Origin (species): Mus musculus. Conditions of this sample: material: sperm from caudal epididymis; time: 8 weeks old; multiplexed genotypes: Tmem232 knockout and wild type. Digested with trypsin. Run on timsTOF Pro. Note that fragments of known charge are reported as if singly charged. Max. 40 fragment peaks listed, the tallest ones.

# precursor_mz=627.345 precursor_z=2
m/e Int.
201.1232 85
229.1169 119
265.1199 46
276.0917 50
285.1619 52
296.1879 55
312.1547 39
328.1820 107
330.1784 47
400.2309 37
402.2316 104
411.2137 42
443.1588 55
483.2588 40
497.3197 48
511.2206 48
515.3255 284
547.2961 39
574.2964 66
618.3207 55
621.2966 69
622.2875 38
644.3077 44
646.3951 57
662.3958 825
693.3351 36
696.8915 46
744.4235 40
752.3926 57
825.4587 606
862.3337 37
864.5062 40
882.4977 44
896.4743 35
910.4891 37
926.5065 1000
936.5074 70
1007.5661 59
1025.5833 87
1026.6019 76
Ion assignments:
m/z 515.3255: y4
m/z 662.3958: y5 +F
m/z 825.4587: y6 +Y
m/z 926.5065: y7 +T
m/z 1025.5833: y8 +V
m/z 229.1169: b2 +DL
m/z 328.1820: b3 +V
m/z 497.3197: y4-H2O
m/z 1007.5661: y8-H2O
m/z 201.1232: a2
Possible peptides:
1) DLVTYFLNLR | 99%
Mods: none
Formula: C59H92N14O16
Matched intensity: 68%
Organism: Mus musculus
Measured neutral mass: 1252.675 Da
Residues the ladder does not order: D1-L2, L7-R10